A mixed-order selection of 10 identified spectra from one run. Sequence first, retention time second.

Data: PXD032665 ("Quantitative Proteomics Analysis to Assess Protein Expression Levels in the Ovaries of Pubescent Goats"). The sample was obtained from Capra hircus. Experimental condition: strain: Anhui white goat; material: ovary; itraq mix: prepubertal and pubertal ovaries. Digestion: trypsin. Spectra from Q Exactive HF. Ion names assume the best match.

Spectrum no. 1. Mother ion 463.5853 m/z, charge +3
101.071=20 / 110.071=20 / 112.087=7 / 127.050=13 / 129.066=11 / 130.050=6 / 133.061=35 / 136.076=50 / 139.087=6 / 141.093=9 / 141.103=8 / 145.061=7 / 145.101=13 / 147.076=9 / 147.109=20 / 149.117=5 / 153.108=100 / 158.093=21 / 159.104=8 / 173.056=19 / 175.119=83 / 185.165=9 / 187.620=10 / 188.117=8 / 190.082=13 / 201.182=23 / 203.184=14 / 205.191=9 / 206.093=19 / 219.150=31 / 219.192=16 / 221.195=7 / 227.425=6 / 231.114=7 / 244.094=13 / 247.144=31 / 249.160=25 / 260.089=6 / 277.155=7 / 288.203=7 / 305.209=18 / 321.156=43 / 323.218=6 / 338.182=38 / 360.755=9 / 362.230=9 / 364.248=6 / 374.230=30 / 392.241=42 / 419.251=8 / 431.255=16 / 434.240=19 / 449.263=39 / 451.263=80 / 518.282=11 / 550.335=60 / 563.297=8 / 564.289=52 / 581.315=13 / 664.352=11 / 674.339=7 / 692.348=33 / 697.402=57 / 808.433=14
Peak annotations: y1 +R (175.119) | y2 +Y (338.182) | y3 +L (451.263) | y4 +V (550.335) | y5 +F (697.402) | b1 +[+304.2054]-S (392.241) | b2 +G (449.263) | b3 +N[+0.9840] (564.289) | b4 +Q (692.348) | y1-NH3 (158.093) | y2-NH3 (321.156) | y3-NH3 (434.240) | y6-NH3 (808.433) | b2-H2O (431.255) | b4-H2O (674.339) | a1 (364.248) | a4 (664.352) | GN[+0.9840]-CO internal (145.061) | GN[+0.9840] internal (173.056) | FV-CO internal (219.150) | FV internal (247.144) | LY-CO internal (249.160) | LY internal (277.155) | immonium Q (101.071) | immonium R-NH3 (112.087) | immonium Y (136.076) | tag ion (305.209)
Best hit: [+304.2054]-SGN[+0.9840]QFVLYR - high, 99%
Retention time: 38.5 min

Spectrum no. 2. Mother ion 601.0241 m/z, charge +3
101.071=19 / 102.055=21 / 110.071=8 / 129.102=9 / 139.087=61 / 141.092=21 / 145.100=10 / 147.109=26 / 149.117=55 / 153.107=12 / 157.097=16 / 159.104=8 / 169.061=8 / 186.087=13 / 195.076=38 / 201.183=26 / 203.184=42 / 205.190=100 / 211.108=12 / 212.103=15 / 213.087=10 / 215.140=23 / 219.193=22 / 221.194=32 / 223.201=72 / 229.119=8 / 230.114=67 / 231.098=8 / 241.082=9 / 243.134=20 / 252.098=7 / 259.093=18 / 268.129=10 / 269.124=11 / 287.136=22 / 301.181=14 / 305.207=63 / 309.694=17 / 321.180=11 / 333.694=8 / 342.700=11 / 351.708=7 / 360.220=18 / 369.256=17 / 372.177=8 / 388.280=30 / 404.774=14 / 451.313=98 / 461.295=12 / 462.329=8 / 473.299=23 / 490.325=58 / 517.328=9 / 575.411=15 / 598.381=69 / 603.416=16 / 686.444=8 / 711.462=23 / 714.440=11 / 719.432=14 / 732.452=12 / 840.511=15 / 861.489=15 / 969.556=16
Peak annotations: y1 +K[+304.2054] (451.313) | y2 +F (598.381) | y3 +L (711.462) | y4 +E (840.511) | y5 +E (969.556) | b2 +TQ (230.114) | b3 +G (287.136) | b4 +K[+304.2054] (719.432) | b4 2+ (360.220) | b2-H2O (212.103) | b2-NH3 (213.087) | b3-H2O (269.124) | b4-NH3 2+ (351.708) | IEE internal (372.177) | GK[+304.2054]IE internal (732.452) | immonium Q (101.071) | immonium E (102.055)
Best hit: TQGK[+304.2054]IEELFK[+304.2054] - high, 99%
Retention time: 38.6 min

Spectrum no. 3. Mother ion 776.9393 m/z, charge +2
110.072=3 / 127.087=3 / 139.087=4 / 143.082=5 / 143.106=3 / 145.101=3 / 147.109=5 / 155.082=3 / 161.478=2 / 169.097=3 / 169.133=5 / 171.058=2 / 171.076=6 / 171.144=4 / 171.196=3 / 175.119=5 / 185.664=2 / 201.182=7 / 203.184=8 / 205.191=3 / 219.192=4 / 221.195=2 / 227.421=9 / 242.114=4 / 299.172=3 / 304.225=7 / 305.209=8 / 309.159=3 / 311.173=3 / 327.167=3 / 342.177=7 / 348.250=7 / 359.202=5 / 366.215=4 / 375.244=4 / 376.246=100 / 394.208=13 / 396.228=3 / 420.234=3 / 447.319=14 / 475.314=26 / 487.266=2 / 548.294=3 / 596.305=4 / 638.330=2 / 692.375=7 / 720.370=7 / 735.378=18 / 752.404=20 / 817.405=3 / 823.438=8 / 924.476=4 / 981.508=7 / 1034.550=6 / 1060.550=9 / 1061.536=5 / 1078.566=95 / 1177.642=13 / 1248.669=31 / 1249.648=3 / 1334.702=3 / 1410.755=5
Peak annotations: y1 +R (175.119) | y3 +PS (359.202) | y5 +GA (487.266) | y8 +PPA (752.404) | y9 +A (823.438) | y10 +T (924.476) | y11 +G (981.508) | y12 +P (1078.566) | y13 +V (1177.642) | b1 +[+304.2054]-A (376.246) | b2 +V (475.314) | y3-NH3 (342.177) | y7-NH3 (638.330) | y8-NH3 (735.378) | y12-H2O (1060.550) | y12-NH3 (1061.536) | a1 (348.250) | a2 (447.319) | PG-CO internal (127.087) | PG internal (155.082) | AP internal (169.097) | PGTA internal (327.167) | PPAGA internal (394.208) | tag ion (305.209)
Best hit: [+304.2054]-AVPGTAPPAGAPSR - high, 99%
Retention time: 28.2 min

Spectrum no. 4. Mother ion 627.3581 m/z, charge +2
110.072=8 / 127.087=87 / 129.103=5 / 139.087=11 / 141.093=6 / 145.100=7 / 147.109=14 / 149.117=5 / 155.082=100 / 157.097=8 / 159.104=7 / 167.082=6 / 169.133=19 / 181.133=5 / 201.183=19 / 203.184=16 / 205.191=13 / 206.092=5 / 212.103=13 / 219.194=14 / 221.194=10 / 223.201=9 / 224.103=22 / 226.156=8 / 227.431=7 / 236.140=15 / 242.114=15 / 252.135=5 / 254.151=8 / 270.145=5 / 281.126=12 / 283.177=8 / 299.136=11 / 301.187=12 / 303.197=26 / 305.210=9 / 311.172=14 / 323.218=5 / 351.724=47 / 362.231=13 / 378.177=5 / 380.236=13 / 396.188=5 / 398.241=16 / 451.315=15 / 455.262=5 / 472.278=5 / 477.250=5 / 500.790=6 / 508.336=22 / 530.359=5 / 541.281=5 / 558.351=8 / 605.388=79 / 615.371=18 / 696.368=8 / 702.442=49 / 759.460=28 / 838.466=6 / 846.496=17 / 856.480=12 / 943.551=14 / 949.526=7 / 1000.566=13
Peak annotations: y1 +K[+304.2054] (451.315) | y2 +G (508.336) | y3 +P (605.388) | y4 +P (702.442) | y5 +G (759.460) | y5 2+ (380.236) | y6 +S (846.496) | y7 +P (943.551) | y7 2+ (472.278) | y8 +G (1000.566) | y8 2+ (500.790) | b2 +GP (155.082) | b3 +V (254.151) | b4 +G (311.172) | b3-H2O (236.140) | b6-H2O (477.250) | a2 (127.087) | a3 (226.156) | a4 (283.177) | VG-CO internal (129.103) | VG internal (157.097) | GPS-H2O internal (224.103) | GPS internal (242.114) | GPP internal (252.135) | GPSG internal (299.136) | tag ion (305.210)
Best hit: GPVGPSGPPGK[+304.2054] - high, 99%
Retention time: 28.0 min

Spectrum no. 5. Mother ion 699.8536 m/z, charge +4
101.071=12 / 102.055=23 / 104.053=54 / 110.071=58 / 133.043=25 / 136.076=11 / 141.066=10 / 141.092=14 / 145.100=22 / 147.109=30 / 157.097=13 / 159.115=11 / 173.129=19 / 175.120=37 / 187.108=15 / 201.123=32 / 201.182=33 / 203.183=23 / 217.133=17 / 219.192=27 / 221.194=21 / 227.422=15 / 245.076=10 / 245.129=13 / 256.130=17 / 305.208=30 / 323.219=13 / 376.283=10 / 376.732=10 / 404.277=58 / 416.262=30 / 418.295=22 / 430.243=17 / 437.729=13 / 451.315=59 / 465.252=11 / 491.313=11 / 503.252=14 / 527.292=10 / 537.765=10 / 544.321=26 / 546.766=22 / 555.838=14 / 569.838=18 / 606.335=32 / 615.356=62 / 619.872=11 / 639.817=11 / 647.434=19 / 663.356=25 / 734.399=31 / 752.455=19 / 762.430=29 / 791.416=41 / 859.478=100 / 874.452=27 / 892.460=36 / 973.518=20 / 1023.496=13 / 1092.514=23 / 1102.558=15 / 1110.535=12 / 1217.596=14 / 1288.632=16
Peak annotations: y1 +R (175.120) | y4 +GAL (416.262) | y5 +Q (544.321) | y6 +A (615.356) | y7 +F (762.430) | y8 +P (859.478) | y8 2+ (430.243) | y9 +N (973.518) | y10 +E (1102.558) | y11 +D (1217.596) | y12 +A (1288.632) | b1 +[+304.2054]-V (404.277) | b2 +S (491.313) | b3 +N[+0.9840] (606.335) | b4 +G (663.356) | b5 +A (734.399) | b6 +G (791.416) | b7 +T (892.460) | b8 +M (1023.496) | b9 +S (1110.535) | y5-NH3 (527.292) | b7-H2O (874.452) | b9-H2O (1092.514) | a1 (376.283) | SL-CO internal (173.129) | SV internal (187.108) | SL internal (201.123) | PF-CO internal (217.133) | DE internal (245.076) | PF internal (245.129) | immonium Q (101.071) | immonium E (102.055) | immonium M (104.053)
Best hit: [+304.2054]-VSN[+0.9840]GAGTMSVSLVADENPFAQGALR - high, 99%
Retention time: 55.7 min

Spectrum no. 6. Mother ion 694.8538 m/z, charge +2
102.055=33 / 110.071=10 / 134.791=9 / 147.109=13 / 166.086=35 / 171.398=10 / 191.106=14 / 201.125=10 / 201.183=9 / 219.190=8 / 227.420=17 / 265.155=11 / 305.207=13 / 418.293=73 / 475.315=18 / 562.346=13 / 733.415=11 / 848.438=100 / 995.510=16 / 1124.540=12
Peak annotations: y1 +F (166.086) | y2 +V (265.155) | b1 +[+304.2054]-L (418.293) | b2 +G (475.315) | b3 +S (562.346) | b5 +GN (733.415) | b6 +D (848.438) | b7 +F (995.510) | b8 +E (1124.540) | immonium E (102.055)
Best hit: [+304.2054]-LGSGNDFEVF - high, 99%
Retention time: 54.5 min

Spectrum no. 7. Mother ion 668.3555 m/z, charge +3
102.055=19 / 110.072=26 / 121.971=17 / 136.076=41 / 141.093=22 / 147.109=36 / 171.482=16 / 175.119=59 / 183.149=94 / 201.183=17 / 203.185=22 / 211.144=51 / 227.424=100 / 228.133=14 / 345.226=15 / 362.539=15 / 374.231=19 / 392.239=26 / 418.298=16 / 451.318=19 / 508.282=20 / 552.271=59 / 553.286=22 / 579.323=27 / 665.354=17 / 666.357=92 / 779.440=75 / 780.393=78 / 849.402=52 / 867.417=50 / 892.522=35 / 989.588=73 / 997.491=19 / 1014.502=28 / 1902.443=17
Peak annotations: y1 +R (175.119) | y3 +VA (345.226) | y4 +Y (508.282) | y5 +A (579.323) | y6 +S (666.357) | y7 +L (779.440) | y8 +L (892.522) | y9 +P (989.588) | b1 +[+304.2054]-S (392.239) | b2 +C[+57.0215] (552.271) | b3 +L (665.354) | b4 +D (780.393) | b5 +S (867.417) | b6 +F (1014.502) | b5-H2O (849.402) | PL-CO internal (183.149) | PL internal (211.144) | immonium Y (136.076)
Best hit: [+304.2054]-SC[+57.0215]LDSFPLLSAYVAR - high, 99%
Retention time: 57.4 min

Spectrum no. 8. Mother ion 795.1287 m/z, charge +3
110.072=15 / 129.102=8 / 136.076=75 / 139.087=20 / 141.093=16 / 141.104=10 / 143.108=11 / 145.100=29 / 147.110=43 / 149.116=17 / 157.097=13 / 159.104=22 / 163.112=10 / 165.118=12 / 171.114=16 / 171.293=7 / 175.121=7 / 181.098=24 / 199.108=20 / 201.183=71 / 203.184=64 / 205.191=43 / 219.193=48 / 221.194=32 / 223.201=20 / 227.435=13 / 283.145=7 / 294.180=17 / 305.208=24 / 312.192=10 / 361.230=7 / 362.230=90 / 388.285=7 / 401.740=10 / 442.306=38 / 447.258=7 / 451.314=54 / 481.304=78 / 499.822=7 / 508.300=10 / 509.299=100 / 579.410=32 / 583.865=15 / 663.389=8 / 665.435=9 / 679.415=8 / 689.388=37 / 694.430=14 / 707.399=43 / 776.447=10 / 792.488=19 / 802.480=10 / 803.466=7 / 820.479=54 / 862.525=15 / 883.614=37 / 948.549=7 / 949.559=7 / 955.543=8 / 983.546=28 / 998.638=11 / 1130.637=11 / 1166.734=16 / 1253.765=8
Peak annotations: y1 +K[+304.2054] (451.314) | y2 +K[+304.2054] (883.614) | y2 2+ (442.306) | y3 +N[+0.9840] (998.638) | y3 2+ (499.822) | y5 +PA (1166.734) | y5 2+ (583.865) | y6 +S (1253.765) | b1 +[+304.2054]-G (362.230) | b2 +F (509.299) | b4 +PT (707.399) | b5 +I (820.479) | b6 +Y (983.546) | b4-H2O (689.388) | b5-H2O (802.480) | a2 (481.304) | a5 (792.488) | a6 (955.543) | PT-CO internal (171.114) | PT-H2O internal (181.098) | PT internal (199.108) | PTI-H2O internal (294.180) | PTI internal (312.192) | immonium Y (136.076)
Best hit: [+304.2054]-GFPTIYFSPAN[+0.9840]K[+304.2054]K[+304.2054] - high, 99%
Retention time: 44.6 min

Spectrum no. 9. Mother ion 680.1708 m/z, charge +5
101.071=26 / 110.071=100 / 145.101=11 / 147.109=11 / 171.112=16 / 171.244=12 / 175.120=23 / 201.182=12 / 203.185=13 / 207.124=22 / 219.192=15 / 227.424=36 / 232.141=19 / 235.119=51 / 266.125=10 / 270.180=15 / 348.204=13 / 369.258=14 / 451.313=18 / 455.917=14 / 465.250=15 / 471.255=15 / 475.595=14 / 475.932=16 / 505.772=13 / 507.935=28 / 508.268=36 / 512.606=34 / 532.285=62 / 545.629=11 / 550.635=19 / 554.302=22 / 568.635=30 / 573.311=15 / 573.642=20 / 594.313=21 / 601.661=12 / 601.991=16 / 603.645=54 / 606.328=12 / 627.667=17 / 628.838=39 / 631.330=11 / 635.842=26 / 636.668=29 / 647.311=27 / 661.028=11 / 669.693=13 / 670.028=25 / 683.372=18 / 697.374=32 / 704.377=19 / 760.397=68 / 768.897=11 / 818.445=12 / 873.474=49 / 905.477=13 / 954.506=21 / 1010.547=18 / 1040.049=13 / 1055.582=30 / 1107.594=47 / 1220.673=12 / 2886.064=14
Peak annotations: y1 +R (175.120) | y2 +G (232.141) | y6 (532.285) | y7 +D (647.311) | y8 +L (760.397) | y9 +I (873.474) | y10 +H (1010.547) | y10 2+ (505.772) | y11 +P (1107.594) | y11 2+ (554.302) | y12 +L (1220.673) | b1 2+ +[+304.2054]-K[+304.2054] (369.258) | b5 2+ (628.838) | b6 2+ +H (697.374) | b6 3+ (465.250) | b7 3+ +Q (507.935) | b8 3+ +L (545.629) | b9 3+ +C[+71.0371] (603.645) | b10 2+ +V (954.506) | b10 3+ (636.668) | b11 3+ +V (669.693) | VA internal (171.112) | PH-CO internal (207.124) | PH internal (235.119) | HQ internal (266.125) | VVA internal (270.180) | LPH internal (348.204) | immonium Q (101.071) | immonium H (110.071) | b7 3+ isotope (508.268) | b11 3+ isotope (670.028)
Best hit: [+304.2054]-K[+304.2054]TC[+57.0215]EEHQLC[+71.0371]VVAVLPHILDTGAAGR - fairly high, 85%; alternatively something else - very low, 15%
Retention time: 48.6 min

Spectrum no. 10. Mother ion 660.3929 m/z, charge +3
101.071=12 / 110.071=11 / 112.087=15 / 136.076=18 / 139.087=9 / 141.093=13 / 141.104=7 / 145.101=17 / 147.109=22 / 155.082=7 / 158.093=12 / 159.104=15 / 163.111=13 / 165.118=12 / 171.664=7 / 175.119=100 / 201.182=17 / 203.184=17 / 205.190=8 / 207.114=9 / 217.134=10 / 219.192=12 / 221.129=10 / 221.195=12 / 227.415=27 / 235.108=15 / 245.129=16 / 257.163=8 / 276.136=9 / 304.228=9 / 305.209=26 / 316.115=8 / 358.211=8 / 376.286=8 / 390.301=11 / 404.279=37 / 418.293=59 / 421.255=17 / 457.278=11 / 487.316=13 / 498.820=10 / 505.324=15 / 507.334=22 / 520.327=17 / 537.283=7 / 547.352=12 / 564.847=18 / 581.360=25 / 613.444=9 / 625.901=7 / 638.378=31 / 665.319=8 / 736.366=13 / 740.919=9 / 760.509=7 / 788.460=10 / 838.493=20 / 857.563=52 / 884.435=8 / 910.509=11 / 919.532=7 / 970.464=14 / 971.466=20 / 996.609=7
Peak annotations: y1 +R (175.119) | y5 (613.444) | y6 +F (760.509) | y7 +P (857.563) | y8 2+ +R (507.334) | y9 2+ +N[+0.9840] (564.847) | y13 2+ (788.460) | b1 +[+304.2054]-V (404.279) | b2 +T (505.324) | y1-NH3 (158.093) | y8-NH3 2+ (498.820) | b2-H2O (487.316) | a1 (376.286) | PFL internal (358.211) | PFLV internal (457.278) | immonium Q (101.071) | immonium R-NH3 (112.087)
Best hit: [+304.2054]-VTFQAN[+0.9840]RPFLVLIR - high, 98%
Retention time: 53.7 min